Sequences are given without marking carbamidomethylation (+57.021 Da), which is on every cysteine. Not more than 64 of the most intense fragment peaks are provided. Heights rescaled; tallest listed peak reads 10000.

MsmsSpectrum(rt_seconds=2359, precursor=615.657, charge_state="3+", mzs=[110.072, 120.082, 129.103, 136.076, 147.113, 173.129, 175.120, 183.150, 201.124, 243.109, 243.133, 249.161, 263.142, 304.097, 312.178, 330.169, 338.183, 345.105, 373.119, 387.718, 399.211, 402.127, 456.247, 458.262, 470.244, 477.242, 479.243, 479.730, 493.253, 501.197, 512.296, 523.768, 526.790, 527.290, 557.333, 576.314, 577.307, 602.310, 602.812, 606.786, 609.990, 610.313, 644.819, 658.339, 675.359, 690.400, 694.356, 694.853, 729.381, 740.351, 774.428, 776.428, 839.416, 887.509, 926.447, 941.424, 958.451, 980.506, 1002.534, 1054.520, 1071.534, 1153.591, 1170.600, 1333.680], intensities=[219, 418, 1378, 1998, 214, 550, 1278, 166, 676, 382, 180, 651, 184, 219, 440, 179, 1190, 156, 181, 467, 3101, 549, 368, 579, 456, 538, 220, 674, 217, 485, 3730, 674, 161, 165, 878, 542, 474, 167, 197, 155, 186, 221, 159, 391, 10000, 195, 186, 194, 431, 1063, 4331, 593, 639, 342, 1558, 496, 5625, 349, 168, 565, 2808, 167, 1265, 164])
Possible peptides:
* KSLEVGDNDLVYISHR (secure, 99%)
Mods: none
Chemical formula: C80H129N23O27
Theoretical neutral mass: 1843.9428 Da
Intensity explained: 76%
Neutral mass: 1843.949 Da
Fragment ions: imm(H) at 110.072 | imm(Y) at 136.076 | int SL-CO at 173.129 | y1+ at 175.120 | int SL at 201.124 | int LE at 243.133 | int VY at 263.142 | y2+ at 312.178 | int SLE at 330.169 | y5++ at 338.183 | int DND at 345.105 | y6++ at 387.718 | y3+ at 399.211 | int GDND at 402.127 | b4+ at 458.262 | b9++ at 479.730 | y4+ at 512.296 | b5+ at 557.333 | y11++ at 644.819 | y5-NH3+ at 658.339 | y5+ at 675.359 | y12++ at 694.356 | y12++ iso1 at 694.853 | b7+ at 729.381 | y6+ at 774.428 | y7+ at 887.509 | b9-NH3+ at 941.424 | b9+ at 958.451 | y8+ at 1002.534 | b10+ at 1071.534 | b11+ at 1170.600 | b12+ at 1333.680

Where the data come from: The sample was sourced from Homo sapiens. Peptide fragmentation: HCD.